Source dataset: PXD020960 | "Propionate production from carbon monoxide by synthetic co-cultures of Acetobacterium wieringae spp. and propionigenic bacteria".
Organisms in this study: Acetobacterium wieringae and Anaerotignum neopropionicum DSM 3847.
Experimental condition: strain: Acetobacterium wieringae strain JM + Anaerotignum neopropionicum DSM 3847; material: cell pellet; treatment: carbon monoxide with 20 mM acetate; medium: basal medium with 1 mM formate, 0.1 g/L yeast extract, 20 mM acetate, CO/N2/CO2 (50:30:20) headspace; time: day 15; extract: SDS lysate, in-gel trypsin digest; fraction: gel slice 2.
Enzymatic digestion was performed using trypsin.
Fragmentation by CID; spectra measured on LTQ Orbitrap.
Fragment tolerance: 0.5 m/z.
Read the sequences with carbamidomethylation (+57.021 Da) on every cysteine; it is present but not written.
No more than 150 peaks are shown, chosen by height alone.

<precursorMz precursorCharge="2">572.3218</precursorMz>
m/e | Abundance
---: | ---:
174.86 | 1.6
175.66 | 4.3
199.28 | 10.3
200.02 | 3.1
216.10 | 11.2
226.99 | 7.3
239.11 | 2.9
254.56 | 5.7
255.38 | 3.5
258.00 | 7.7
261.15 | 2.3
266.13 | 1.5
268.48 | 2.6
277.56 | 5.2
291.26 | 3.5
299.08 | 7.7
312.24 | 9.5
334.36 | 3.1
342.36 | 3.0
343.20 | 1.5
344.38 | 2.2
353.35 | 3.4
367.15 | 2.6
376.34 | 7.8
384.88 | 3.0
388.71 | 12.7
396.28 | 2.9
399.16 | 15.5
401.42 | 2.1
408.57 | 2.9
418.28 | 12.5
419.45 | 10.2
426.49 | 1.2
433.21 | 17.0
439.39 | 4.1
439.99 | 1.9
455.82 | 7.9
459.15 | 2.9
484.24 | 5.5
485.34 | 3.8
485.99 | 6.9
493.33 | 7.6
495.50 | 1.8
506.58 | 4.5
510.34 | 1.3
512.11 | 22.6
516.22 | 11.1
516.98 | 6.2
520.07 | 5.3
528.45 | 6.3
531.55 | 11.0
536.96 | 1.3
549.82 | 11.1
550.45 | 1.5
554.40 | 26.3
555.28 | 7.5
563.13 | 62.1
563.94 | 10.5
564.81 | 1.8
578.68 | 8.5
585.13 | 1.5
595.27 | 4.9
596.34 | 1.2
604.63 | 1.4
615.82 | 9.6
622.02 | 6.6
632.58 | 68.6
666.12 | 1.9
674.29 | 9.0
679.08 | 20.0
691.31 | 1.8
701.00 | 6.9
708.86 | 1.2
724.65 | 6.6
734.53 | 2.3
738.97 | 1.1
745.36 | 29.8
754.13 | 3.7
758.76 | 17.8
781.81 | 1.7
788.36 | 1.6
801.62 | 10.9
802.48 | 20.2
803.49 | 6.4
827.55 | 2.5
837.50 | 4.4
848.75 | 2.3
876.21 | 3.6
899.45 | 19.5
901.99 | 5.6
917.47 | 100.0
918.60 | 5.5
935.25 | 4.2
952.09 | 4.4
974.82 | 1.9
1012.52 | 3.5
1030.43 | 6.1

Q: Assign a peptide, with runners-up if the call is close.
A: IIDGLTIENR
Conf.: 99%
Alternative assignments: none found

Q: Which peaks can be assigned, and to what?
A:
y3 418.28
y4 531.55
y5 632.58
y6 745.36
y7 802.48
y8 917.47
y9 1030.43
y9²⁺ 516.22
b3 342.36
b4 399.16
b5 512.11
y8-H2O 899.45
y9-H2O 1012.52
b6-H2O 595.27
b8-H2O 837.50
a2 199.28
p-H2O²⁺ 563.13
b6-H2O M+1 596.34
y7 M+1 803.49
y8 M+1 918.60